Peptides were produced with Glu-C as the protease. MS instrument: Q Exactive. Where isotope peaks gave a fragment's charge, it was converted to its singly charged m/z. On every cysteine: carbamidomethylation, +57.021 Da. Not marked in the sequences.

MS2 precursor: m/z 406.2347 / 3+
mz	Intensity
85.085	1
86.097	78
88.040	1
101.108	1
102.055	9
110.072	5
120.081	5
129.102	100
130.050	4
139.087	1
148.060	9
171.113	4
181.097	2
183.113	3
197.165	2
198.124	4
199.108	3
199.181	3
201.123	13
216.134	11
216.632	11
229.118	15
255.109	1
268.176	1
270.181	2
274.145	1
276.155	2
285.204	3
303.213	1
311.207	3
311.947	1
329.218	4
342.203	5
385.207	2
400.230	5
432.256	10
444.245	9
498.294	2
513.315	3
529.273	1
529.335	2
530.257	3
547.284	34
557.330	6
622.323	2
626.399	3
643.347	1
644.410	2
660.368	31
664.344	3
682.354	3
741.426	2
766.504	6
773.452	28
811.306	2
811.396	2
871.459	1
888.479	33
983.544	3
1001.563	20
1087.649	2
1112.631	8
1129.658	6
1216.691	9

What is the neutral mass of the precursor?
1215.682 Da, from (m/z − 1.00728) × 3.

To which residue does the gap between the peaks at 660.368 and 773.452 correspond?
The gap amounts to 113.084; the matching residue is leucine or isoleucine (L/I) at residue mass 113.084.

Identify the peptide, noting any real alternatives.
SKIDLLDRKE (secure)

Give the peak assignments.
L/I immonium 86.097
D immonium 88.040
K immonium 101.108
E immonium 102.055
y1-H2O+ 130.050
y1+ 148.060
b2-H2O+ 198.124
b2-NH3+ 199.108
int(ID-CO) 201.123
b2+ 216.134
y3++ 216.632
int(ID) 229.118
y4++ 274.145
y2+ 276.155
int(RK) 285.204
b3-H2O+ 311.207
b3+ 329.218
int(IDL) 342.203
parent-H2O+++ 400.230
y3+ 432.256
b4+ 444.245
int(LDRK) 513.315
y4-H2O+ 529.273
a5+ 529.335
y4-NH3+ 530.257
y4+ 547.284
b5+ 557.330
y5-NH3+ 643.347
y5+ 660.368
y6+ 773.452
y7-NH3+ 871.459
y7+ 888.479
y8-H2O+ 983.544
y8+ 1001.563
y9-NH3+ 1112.631
y9+ 1129.658
parent+ 1216.691

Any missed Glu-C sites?
No missed cleavages.

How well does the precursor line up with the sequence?
The theoretical m/z is 406.2347, which gives an error of 0.0 ppm.

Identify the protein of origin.
Tyrosine--tRNA ligase, cytoplasmic (YARS1, P54577), residues 230 to 239.

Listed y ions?
y1, y2, y3, y4, y5, y6, y7, y8 and y9.